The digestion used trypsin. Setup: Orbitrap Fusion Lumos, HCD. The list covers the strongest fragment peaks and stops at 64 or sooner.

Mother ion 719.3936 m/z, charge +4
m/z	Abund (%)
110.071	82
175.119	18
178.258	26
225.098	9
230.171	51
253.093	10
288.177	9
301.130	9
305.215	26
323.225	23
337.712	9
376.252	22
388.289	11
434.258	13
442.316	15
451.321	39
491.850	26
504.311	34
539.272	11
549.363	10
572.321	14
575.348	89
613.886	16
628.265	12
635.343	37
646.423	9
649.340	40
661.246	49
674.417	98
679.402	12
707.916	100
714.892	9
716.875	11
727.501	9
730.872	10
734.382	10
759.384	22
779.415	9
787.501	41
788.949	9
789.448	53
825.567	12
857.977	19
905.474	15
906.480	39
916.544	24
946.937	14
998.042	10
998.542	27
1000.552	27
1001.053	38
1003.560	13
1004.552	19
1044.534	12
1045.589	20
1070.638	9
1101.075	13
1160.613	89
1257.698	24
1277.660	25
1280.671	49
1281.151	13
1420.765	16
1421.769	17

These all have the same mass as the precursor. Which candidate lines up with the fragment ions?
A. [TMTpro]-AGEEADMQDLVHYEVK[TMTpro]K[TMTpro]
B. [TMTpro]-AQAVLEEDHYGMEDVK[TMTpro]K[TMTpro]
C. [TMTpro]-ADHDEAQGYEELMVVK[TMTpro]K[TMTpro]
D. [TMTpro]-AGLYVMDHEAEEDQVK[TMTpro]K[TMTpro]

Option B. b and y ions that find a matching peak: 6 for A, 25 for B, 5 for C and 5 for D.

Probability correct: 99%
Explained peaks: 451.321 [y1]; 442.316 [y2^2]; 491.850 [y3^2]; 549.363 [y4^2]; 613.886 [y5^2]; 679.402 [y6^2]; 707.916 [y7^2]; 789.448 [y8^2]; 857.977 [y9^2]; 572.321 [y9^3]; 1044.534 [y12^2]; 1101.075 [y13^2]; 734.382 [y13^3]; 376.252 [b1]; 504.311 [b2]; 575.348 [b3]; 674.417 [b4]; 787.501 [b5]; 916.544 [b6]; 1045.589 [b7]; 1160.613 [b8]; 649.340 [b9^2]; 730.872 [b10^2]; 759.384 [b11^2]; 946.937 [b14^2]; 906.480 [y10-H2O^2]; 646.423 [a4]; 714.892 [p-H2O^4]; 225.098 [int. DH-CO]; 253.093 [int. DH]; 301.130 [int. HY]; 110.071 [imm. H]; 305.215 [cleaved tag]